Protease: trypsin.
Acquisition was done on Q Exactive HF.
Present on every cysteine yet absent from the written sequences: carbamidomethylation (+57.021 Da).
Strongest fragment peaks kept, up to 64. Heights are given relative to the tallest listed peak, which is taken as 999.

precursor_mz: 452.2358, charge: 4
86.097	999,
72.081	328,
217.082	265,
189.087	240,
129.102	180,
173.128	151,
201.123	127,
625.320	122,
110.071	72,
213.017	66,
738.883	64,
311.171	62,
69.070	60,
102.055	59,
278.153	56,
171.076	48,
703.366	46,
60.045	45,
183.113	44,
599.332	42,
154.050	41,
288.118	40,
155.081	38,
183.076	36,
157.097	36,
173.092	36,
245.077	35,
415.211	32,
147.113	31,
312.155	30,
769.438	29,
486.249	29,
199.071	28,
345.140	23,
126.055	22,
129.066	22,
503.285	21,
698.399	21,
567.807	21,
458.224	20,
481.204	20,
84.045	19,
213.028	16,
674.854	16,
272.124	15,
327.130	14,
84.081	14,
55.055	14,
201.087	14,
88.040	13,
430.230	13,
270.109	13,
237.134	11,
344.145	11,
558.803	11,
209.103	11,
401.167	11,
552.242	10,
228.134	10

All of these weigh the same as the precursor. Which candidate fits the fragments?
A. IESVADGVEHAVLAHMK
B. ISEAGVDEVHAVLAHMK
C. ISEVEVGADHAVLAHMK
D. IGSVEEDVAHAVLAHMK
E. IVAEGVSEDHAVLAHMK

B: ISEAGVDEVHAVLAHMK.

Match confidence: secure, 99%
Peak annotations: 147.113 (y1), 278.153 (y2), 415.211 (y3), 486.249 (y4), 599.332 (y5), 698.399 (y6), 769.438 (y7), 503.285 (y9²⁺), 567.807 (y10²⁺), 625.320 (y11²⁺), 674.854 (y12²⁺), 703.366 (y13²⁺), 738.883 (y14²⁺), 201.123 (b2), 458.224 (b5), 129.102 (y1-H2O), 558.803 (y10-H2O²⁺), 183.113 (b2-H2O), 312.155 (b3-H2O), 173.128 (a2), 430.230 (a5), 129.066 (internal AG), 157.097 (internal GV), 173.092 (internal EA-CO), 183.076 (internal EA-H2O), 189.087 (internal SE-CO), 199.071 (internal SE-H2O), 201.087 (internal EA), 209.103 (internal HA), 217.082 (internal SE), 228.134 (internal AGV), 237.134 (internal VH), 245.077 (internal DE), 270.109 (internal SEA-H2O), 272.124 (internal GVD), 288.118 (internal SEA), 344.145 (internal VDE), 345.140 (internal SEAG), 401.167 (internal GVDE), 481.204 (internal DEVH), 60.045 (Imm-S), 72.081 (Imm-V), 84.045 (Imm-E-H2O), 84.081 (Imm-K-NH3), 86.097 (Imm-L/I), 88.040 (Imm-D), 102.055 (Imm-E), 110.071 (Imm-H)